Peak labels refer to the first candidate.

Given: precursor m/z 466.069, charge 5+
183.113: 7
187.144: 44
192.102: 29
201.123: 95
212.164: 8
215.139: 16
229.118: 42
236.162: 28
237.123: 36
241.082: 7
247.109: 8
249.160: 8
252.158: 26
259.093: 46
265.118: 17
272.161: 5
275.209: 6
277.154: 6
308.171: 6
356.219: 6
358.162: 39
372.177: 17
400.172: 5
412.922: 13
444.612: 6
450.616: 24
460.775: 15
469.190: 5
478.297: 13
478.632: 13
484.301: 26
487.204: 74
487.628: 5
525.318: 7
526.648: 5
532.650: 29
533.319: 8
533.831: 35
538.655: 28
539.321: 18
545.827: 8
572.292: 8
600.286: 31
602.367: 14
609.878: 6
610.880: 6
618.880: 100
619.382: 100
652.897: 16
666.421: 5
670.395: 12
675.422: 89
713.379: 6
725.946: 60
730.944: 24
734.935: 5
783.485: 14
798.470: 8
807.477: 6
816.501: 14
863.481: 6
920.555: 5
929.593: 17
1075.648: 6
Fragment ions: {"internal-TL-CO": 187.14, "a2+": 201.12, "internal-TL": 215.14, "b2+": 229.12, "internal-YT-CO": 237.12, "internal-EE-H2O": 241.08, "internal-YT-H2O": 247.11, "internal-LY-CO": 249.16, "internal-EE": 259.09, "internal-YT": 265.12, "internal-TLG": 272.16, "y2+": 275.21, "internal-LY": 277.15, "internal-GLH": 308.17, "y9+++": 356.22, "b3+": 358.16, "internal-LEE": 372.18, "y11+++": 412.92, "y12+++": 450.62, "b4-H2O+": 469.19, "y13+++": 484.30, "b4+": 487.20, "y9-NH3++": 525.32, "y9++": 533.83, "y14+++": 538.66, "a5+": 572.29, "b5+": 600.29, "y11-H2O++": 609.88, "y11++": 618.88, "y11++ 13C": 619.38, "y12-H2O++": 666.42, "y12++": 675.42, "b6+": 713.38, "y13++": 725.95, "y14-H2O++": 798.47, "y14++": 807.48, "y7+": 816.50, "y16++": 920.56, "y8+": 929.59}
Rank 1: DLEEILYTLGLHLSRAQVKK (near certain)
Formula: C105H176N28O31
Share of listed intensity explained: 77%
Bond coverage: 12 of 19
Taxon: Homo sapiens
Residues whose order the peaks leave open: D1-L2, G10-L11, S14-V18

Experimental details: Organism(s): Homo sapiens. Recorded for this sample: strain: U2OS; treatment: hydroxyurea; time: 24 h; extract: His10-SUMO-2 conjugate purification (denaturing). Digestion enzyme: trypsin. Peptides were fragmented with HCD.